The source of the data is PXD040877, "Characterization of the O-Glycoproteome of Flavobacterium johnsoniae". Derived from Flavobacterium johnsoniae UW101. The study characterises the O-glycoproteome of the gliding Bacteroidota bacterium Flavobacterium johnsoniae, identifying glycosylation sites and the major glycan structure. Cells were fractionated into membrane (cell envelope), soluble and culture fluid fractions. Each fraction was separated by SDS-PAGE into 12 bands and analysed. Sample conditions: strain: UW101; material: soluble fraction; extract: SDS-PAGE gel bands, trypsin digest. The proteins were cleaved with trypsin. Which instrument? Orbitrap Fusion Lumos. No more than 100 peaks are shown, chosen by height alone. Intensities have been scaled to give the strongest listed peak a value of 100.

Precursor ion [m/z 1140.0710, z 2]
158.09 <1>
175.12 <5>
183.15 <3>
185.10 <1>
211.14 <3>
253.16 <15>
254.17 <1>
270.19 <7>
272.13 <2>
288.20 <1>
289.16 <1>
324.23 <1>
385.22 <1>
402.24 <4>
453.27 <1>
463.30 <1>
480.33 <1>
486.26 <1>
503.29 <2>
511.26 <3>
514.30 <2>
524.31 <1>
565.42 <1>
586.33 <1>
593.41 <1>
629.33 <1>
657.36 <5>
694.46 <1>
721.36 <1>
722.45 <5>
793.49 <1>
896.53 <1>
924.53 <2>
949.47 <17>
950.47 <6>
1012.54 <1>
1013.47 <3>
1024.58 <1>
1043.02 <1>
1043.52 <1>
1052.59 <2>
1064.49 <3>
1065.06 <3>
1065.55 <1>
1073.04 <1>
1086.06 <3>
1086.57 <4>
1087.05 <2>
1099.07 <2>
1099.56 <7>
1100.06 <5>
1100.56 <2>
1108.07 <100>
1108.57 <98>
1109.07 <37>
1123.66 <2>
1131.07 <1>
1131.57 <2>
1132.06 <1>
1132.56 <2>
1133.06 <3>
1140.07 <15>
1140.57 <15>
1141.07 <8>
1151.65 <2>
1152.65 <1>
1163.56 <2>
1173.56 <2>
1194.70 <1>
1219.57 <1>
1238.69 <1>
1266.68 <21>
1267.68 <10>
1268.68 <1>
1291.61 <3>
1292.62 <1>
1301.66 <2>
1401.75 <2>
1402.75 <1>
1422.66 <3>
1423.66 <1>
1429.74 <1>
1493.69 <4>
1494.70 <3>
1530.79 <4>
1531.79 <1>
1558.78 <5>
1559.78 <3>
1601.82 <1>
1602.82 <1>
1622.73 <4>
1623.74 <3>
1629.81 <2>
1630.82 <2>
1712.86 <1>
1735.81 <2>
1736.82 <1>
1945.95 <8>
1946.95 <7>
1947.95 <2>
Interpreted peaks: y1+ +R 175.12, y2+ +N 289.16, y3+ +L 402.24, y4+ +T 503.29, y6+ +AM(+15.99) 721.36, y8+ +YE 1013.47, b2+ +IR 270.19, b4+ +PI 480.33, b5+ +I 593.41, b6+ +E 722.45, b7+ +A 793.49, b8+ +M 924.53, b9+ +Q 1052.59, b10+ +V 1151.65, b11+ +D 1266.68, b12+ +Y 1429.74, b13+ +E 1558.78, b14+ +A 1629.81, y1-NH3+ 158.09, y2-NH3+ 272.13, y3-NH3+ 385.22, y4-NH3+ 486.26, y5-CH4SO+ 586.33, y6-CH4SO+ 657.36, y8-CH4SO+ 949.47, y9-CH4SO+ 1064.49, y10-CH4SO+ 1163.56, y11-CH4SO+ 1291.61, y12-CH4SO+ 1422.66, y13-CH4SO+ 1493.69, y14-CH4SO+ 1622.73, y15-CH4SO+ 1735.81, y17-CH4SO+ 1945.95, b2-NH3+ 253.16, b4-NH3+ 463.30, b15-CH4SO+ 1712.86, a5+ 565.42, a6+ 694.46, a8+ 896.53, a10+ 1123.66, a11+ 1238.69, a12+ 1401.75, a13+ 1530.79, a14+ 1601.82, parent-CH4SO++ 1108.07, parent-H2O++ 1131.07, parent++ 1140.07, internal PII 324.23, internal PIIE 453.27, internal PIIEA 524.31, b2-NH3+ 13C 254.17, y8-CH4SO+ 13C 950.47, parent-CH4SO++ 13C 1108.57, parent-CH4SO++ 13C2 1109.07, parent-H2O++ 13C 1131.57, parent-H2O++ 13C2 1132.06, parent-H2O++ 13C3 1132.56, parent++ 13C 1140.57, parent++ 13C2 1141.07, b10+ 13C 1152.65, b11+ 13C 1267.68, b11+ 13C2 1268.68, y11-CH4SO+ 13C 1292.62, a12+ 13C 1402.75, y12-CH4SO+ 13C 1423.66, y13-CH4SO+ 13C 1494.70, a13+ 13C 1531.79, b13+ 13C 1559.78, a14+ 13C 1602.82, y14-CH4SO+ 13C 1623.74, b14+ 13C 1630.82, y15-CH4SO+ 13C 1736.82, y17-CH4SO+ 13C 1946.95, y17-CH4SO+ 13C2 1947.95
Candidates, best first:
1. IRPIIEAMQVDYEAM(+15.99)TLNR - 99%
Monoisotopic mass: 2278.1450 Da; Explained intensity: 89%; Cleavages seen: 16 of 18; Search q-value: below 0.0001; Source protein: Glycosidase (Fjoh_0171, A5FNK7); Protein positions: 75-93; Organism: Flavobacterium johnsoniae